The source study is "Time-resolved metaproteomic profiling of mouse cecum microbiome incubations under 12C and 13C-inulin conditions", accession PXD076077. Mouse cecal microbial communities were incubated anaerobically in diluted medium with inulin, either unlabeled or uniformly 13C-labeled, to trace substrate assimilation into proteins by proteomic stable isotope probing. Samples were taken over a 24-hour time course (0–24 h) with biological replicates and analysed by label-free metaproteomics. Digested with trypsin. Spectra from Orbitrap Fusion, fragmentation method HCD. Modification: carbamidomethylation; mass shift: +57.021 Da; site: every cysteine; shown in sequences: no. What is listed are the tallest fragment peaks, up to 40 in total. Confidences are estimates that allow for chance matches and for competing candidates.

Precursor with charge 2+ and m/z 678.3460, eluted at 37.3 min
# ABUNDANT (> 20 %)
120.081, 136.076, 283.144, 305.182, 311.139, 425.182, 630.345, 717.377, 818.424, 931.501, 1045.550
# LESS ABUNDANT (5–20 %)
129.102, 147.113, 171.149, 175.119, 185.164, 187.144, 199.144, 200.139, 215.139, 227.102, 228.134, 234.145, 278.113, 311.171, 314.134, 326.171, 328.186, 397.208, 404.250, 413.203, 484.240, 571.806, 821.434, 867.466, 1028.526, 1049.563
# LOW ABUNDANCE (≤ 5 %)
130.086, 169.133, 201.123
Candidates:
  FYNLTSPEVASK, 0.99
Modifications: none | Chemical formula: C62H94N14O20 | Intensity explained: 89% | Backbone bonds with an ion: 9 of 11 | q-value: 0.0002 | Order not shown by the fragments: F1-Y2, P7-E8
Annotation: 147.113 -> y1; 234.145 -> y2; 305.182 -> y3; 404.250 -> y4; 630.345 -> y6; 717.377 -> y7; 818.424 -> y8; 931.501 -> y9; 1045.550 -> y10; 311.139 -> b2; 425.182 -> b3; 129.102 -> y1-H2O; 130.086 -> y1-NH3; 1028.526 -> y10-NH3; 283.144 -> a2; 187.144 -> int LT-CO; 200.139 -> int NL-CO; 215.139 -> int LT; 227.102 -> int PE; 228.134 -> int NL; 278.113 -> int YN; 314.134 -> int SPE; 326.171 -> int PEV; 397.208 -> int PEVA; 413.203 -> int SPEV; 484.240 -> int PEVAS; 120.081 -> imm. F; 136.076 -> imm. Y